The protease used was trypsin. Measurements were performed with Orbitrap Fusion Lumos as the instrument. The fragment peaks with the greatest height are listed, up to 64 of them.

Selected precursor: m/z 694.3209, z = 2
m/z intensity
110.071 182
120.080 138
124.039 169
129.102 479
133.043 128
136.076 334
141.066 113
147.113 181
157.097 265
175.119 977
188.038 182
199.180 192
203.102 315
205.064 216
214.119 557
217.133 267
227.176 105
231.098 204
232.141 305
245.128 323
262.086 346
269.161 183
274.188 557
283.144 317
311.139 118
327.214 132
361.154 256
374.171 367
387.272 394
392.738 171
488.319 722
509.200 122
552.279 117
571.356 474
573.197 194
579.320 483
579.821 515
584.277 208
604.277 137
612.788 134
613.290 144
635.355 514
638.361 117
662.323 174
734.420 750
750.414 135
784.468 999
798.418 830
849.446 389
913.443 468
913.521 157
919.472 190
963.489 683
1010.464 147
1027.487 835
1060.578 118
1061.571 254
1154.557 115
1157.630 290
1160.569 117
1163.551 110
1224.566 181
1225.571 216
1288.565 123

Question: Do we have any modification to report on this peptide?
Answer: Yes. Modification entry: oxidation on M4 and oxidation on M8.

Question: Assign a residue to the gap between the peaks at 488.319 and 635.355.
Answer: Observed 147.036, residue mass 147.035, matched to methionine (M) with oxidation.

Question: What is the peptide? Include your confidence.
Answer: VGGM[Oxidation]NDYM[Oxidation]TLVR - secure, 99%

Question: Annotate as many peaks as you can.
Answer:
* 129.102 = a2
* 136.076 = immonium Y
* 157.097 = b2
* 175.119 = y1
* 214.119 = b3
* 262.086 = GGM[Oxidation] internal
* 274.188 = y2
* 361.154 = b4
* 387.272 = y3
* 488.319 = y4
* 571.356 = y5-CH4SO
* 573.197 = b6-NH3
* 635.355 = y5
* 662.323 = p-CH4SO(2+)
* 734.420 = y6-CH4SO
* 798.418 = y6
* 849.446 = y7-CH4SO
* 913.443 = y7
* 963.489 = y8-CH4SO
* 1010.464 = y8-NH3
* 1027.487 = y8
* 1224.566 = y11-CH4SO
* 1225.571 = y11-CH4SO isotope
* 1288.565 = y11